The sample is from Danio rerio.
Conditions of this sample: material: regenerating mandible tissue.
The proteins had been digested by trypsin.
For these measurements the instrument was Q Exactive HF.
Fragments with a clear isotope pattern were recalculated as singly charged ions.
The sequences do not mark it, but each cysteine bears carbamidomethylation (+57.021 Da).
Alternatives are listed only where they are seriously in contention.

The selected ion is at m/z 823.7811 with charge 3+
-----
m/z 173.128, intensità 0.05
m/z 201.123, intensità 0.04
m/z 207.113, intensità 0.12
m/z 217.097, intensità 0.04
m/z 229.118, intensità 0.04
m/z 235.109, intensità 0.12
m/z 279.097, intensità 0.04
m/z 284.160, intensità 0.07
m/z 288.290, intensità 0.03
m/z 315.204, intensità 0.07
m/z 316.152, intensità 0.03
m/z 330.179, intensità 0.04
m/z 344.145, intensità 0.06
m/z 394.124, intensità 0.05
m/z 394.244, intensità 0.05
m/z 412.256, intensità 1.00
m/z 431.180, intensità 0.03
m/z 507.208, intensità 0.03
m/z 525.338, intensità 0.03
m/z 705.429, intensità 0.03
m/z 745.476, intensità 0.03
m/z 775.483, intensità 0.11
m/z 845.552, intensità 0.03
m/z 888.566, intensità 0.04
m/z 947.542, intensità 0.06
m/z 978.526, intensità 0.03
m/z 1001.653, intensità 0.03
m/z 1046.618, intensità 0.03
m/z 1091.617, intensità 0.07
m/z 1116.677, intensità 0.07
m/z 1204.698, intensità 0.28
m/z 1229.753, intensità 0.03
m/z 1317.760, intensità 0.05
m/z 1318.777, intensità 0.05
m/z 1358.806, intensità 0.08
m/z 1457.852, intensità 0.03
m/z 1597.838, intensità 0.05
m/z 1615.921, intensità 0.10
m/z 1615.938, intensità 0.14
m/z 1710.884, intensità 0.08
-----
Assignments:
mz,ion
315.204,y(3) +PAK
412.256,y(4) +P
525.338,y(5) +I
775.483,y(7) +HL
888.566,y(8) +L
1001.653,y(9) +L
1116.677,y(10) +D
1229.753,y(11) +L
1358.806,y(12) +E
1457.852,y(13) +V
1615.938,y(15) +GT
235.109,b(2) +FS
201.123,y(2)-NH3
394.244,y(4)-H2O
217.097,b(2)-H2O
330.179,b(3)-H2O
207.113,a(2)
229.118,int(LD)
279.097,int(DY)
316.152,int(SLD)
344.145,int(LDD)
394.124,int(DDY)
431.180,int(SLDD)
507.208,int(LDDY)
Shortlist:
1. FSLDDYLGTVELDLLHLIPPAK [firm, 99%]
Elemental formula: C116H181N25O34
Precursor mass error: +0.5 ppm
Backbone bonds with an ion: 12 of 21
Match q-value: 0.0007
Species: Danio rerio
Neutral mass: 2468.321 Da